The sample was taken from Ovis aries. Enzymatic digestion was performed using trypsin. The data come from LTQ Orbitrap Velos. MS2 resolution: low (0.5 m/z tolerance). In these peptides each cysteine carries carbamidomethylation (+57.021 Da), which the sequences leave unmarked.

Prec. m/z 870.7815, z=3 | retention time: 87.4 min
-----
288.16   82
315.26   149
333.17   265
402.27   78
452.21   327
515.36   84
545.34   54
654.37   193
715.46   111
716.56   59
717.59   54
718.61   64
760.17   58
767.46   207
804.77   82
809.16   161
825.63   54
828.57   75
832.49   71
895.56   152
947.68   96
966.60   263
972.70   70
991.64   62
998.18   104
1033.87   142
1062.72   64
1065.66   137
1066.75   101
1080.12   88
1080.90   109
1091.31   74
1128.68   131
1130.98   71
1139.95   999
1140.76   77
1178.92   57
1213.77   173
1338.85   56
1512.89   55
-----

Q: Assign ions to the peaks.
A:
452.21	y4
654.37	y6 +SD
767.46	y7 +L
895.56	y8 +K
966.60	y9 +A
1065.66	y10 +V
1178.92	y11 +L
718.61	y13(2+) +QE
832.49	y15(2+) +DL
947.68	y17(2+) +ET
998.18	y18(2+) +T
1033.87	y19(2+) +A
1091.31	y20(2+) +D
1139.95	y21(2+) +P
760.17	y21(3+)
809.16	y22(3+) +F
333.17	b3 +GKF
545.34	b5 +PD
1062.72	b10
1080.12	b20(2+)
288.16	y3-NH3
315.26	b3-H2O
828.57	b8-H2O
402.27	a4
1066.75	y10+i

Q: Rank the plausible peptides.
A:
#1 GKFPDATETDLQELVAKLSDFASK (high)

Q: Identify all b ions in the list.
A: b3, b5, b10 and b20.